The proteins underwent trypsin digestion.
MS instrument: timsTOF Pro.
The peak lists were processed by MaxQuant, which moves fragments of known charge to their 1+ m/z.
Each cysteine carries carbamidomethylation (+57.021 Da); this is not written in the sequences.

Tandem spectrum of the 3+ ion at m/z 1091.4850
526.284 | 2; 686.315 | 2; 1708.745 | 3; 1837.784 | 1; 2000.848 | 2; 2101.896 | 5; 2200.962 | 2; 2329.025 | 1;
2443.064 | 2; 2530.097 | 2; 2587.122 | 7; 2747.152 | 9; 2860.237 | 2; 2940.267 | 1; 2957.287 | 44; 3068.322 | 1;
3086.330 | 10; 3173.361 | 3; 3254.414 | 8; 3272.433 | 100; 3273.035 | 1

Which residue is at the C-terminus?
Arginine, written R.

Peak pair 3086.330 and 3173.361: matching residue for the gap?
The peaks are 87.031 apart, matching serine (S) with residue mass 87.032.

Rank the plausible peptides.
1. VSEPICGSNQVTYEGECHLCSGILYEDR | 99%

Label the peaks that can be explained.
{"3272.433": "p", "2957.287": "y25", "3086.330": "y26", "2747.152": "y23", "2587.122": "y22", "2101.896": "y17", "3173.361": "y27", "1708.745": "y14", "686.315": "b6", "526.284": "b5", "2200.962": "y18", "2530.097": "y21", "2000.848": "y16", "2443.064": "y20", "2860.237": "y24", "2940.267": "y25-NH3", "2329.025": "y19", "3068.322": "y26-H2O", "1837.784": "y15"}

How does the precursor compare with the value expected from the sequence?
The computed m/z is 1091.4813; the error is therefore +3.4 ppm.

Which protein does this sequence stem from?
Serine protease inhibitor Kazal-type 8 (Spink8, Q09TK9), residues 59 to 86.

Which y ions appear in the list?
y14, y15, y16, y17, y18, y19, y20, y21, y22, y23, y24, y25, y26 and y27.